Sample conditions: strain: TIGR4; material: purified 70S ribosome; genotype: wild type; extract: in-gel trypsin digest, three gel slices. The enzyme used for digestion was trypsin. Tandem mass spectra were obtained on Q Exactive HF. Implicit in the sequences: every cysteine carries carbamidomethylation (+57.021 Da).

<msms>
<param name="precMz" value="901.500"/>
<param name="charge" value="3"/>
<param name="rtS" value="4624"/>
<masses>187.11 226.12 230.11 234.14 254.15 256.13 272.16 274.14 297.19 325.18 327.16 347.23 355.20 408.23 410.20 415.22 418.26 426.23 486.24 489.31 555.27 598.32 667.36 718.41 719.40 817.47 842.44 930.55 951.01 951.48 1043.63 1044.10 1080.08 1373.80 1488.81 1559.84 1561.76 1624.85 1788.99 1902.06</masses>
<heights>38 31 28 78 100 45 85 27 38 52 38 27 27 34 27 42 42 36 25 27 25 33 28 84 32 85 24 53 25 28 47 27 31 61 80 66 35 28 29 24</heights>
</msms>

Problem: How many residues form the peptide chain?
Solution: Number of residues: 27.

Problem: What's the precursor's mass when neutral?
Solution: 2701.478 Da, the result of (m/z minus 1.00728) times 3.

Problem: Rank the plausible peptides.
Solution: VATATTASVLDIAN(deam)SDKLLVTQAAISK (confidence 0.98)

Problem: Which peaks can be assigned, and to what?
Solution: 187.11 int(SV) | 230.11 int(TQ) | 234.14 y2 | 254.15 b3-H2O | 272.16 b3 | 325.18 b4-H2O | 347.23 y3 | 415.22 int(SVLD) | 418.26 y4 | 426.23 b5-H2O | 489.31 y5 | 598.32 b7-H2O | 718.41 y7 | 817.47 y8 | 930.55 y9 | 1043.63 y10 | 1044.10 y20++ | 1373.80 y13 | 1488.81 y14 | 1559.84 y15

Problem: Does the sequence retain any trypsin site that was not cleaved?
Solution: 1, namely after K17.

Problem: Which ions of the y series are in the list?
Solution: y2, y3, y4, y5, y7, y8, y9, y10, y13, y14, y15 and y20.